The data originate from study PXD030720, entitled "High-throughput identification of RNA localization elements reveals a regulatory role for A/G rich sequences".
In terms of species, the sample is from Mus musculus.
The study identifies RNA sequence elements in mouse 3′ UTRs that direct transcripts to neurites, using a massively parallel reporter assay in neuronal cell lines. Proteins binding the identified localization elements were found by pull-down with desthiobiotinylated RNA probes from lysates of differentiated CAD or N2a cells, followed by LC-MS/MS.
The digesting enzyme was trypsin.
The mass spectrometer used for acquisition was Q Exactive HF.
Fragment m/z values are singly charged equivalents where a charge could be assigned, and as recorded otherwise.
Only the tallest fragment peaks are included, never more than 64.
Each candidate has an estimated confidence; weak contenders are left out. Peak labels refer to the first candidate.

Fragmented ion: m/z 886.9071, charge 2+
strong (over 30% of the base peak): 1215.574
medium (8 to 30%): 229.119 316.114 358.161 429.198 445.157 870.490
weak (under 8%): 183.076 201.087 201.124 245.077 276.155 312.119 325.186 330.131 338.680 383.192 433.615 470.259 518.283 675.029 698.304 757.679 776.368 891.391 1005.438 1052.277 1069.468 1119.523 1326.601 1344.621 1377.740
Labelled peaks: y2 = 276.155, y4 = 518.283, y6 = 776.368, y7 = 891.391, y8 = 1005.438, y10 = 1215.574, y11 = 1344.621, b2 = 229.119, b3 = 358.161, b4 = 429.198, y11-H2O = 1326.601, a2 = 201.124, internal EA-H2O = 183.076, internal EA = 201.087, internal DE = 245.077, internal EAE-H2O = 312.119, internal DEA = 316.114, internal PLN = 325.186, internal EAE = 330.131, internal DEAE = 445.157, internal PLNDEE = 698.304
Peptide candidates:
* IDEAEPLNDEELEEK (confidence 0.99)
Chemical formula: C74H117N17O33 | Theoretical neutral mass: 1771.8000 Da | Matched intensity: 89% | Cleavages seen: 9 of 14 | Protein: SWI/SNF-related matrix-associated actin-dependent regulator of chromatin subfamily A member 5 (Smarca5, Q91ZW3) | Precursor neutral mass: 1771.800 Da | Order taken from the database: I1-D2, P6-L7, L12-E13, E14-K15